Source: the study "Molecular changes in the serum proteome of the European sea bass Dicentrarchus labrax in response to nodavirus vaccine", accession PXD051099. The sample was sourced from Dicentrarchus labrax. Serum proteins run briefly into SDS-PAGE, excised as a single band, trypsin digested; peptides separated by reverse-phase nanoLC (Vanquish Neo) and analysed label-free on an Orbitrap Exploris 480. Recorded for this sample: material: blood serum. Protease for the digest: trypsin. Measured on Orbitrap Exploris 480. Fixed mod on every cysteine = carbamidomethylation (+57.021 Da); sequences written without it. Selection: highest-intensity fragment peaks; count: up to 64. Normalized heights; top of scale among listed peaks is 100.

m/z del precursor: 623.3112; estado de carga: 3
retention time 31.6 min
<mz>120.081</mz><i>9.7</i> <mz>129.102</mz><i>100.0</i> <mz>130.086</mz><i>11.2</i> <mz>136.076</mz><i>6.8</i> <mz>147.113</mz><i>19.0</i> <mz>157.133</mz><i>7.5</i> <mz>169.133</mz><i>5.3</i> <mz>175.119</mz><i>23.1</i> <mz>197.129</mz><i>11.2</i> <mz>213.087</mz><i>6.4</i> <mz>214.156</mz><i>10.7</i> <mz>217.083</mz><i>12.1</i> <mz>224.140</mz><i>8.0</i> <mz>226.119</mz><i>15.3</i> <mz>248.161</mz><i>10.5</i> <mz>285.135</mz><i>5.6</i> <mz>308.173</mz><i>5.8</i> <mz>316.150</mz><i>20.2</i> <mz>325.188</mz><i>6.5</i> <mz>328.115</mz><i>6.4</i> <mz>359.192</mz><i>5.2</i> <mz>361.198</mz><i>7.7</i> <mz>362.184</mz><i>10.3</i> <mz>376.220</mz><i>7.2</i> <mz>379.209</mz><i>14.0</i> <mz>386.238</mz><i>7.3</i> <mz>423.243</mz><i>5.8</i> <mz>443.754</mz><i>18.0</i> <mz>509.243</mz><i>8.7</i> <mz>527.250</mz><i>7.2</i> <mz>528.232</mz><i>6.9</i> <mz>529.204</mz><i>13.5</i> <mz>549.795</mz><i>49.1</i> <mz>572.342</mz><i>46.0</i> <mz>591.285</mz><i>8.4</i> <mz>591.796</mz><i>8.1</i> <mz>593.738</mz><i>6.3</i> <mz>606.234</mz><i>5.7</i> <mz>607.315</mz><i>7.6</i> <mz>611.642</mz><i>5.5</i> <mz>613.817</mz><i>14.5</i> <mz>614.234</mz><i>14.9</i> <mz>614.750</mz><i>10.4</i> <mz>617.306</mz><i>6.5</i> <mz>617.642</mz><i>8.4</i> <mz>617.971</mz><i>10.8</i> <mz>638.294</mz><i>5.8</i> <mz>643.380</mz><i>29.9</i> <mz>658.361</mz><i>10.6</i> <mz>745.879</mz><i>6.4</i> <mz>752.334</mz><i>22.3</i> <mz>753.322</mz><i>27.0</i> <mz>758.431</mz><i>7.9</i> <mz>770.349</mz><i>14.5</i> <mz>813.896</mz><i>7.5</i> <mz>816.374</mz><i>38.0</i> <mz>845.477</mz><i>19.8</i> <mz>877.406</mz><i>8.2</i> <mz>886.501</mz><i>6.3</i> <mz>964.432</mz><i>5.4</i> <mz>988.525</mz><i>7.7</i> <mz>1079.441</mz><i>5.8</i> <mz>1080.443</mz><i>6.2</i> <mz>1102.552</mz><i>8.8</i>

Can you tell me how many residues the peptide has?
The peptide has 16 residues.

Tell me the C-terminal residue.
It is lysine (K).

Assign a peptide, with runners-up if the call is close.
QLHFEDPDDKAPVQTK - 99%

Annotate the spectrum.
y1 147.11 | y2 248.16 | y3 376.22 | y5 572.34 | y6 643.38 | y7^2+ 386.24 | y8 886.50 | y8^2+ 443.75 | y10^2+ 549.80 | y11^2+ 607.32 | y14^2+ 813.90 | b3 379.21 | b6 770.35 | y1-H2O 129.10 | y1-NH3 130.09 | y3-NH3 359.19 | b2-H2O 224.14 | b3-H2O 361.20 | b3-NH3 362.18 | b5-NH3 638.29 | b6-H2O 752.33 | b6-NH3 753.32 | b9-H2O 1079.44 | b9-NH3 1080.44 | a2 214.16 | precursor-H2O^3+ 617.31 | precursor-NH3^3+ 617.64 | int(PV-CO) 169.13 | int(PV) 197.13 | int(DP) 213.09 | int(HF) 285.14 | int(PVQ) 325.19 | int(DPD) 328.12 | int(PDDKA) 527.25 | int(HFED) 529.20 | imm. F 120.08 | precursor-NH3^3+ iso1 617.97